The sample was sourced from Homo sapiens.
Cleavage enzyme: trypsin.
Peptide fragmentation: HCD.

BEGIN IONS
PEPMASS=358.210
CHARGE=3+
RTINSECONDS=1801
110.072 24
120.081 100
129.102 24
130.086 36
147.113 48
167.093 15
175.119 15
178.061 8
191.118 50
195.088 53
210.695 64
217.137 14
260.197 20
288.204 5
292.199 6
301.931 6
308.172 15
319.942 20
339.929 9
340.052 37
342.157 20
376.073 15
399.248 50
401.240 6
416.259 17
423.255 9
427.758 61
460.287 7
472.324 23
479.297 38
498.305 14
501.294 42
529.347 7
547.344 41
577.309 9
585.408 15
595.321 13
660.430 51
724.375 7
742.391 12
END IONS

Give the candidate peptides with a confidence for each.
#1 AFGHISSLIK [99%]

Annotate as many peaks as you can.
110.072 immonium H; 120.081 immonium F; 129.102 y1-H2O; 130.086 y1-NH3; 147.113 y1; 167.093 int. GH-CO; 191.118 a2; 195.088 int. GH; 260.197 y2; 308.172 int. GHI; 342.157 int. FGH; 399.248 y7 2+; 401.240 int. ISSL; 427.758 y8 2+; 501.294 y9 2+; 547.344 y5; 660.430 y6

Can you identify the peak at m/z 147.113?
Ion: y1. m/z: 147.113. Corresponds to the last residue (K), charge 1+.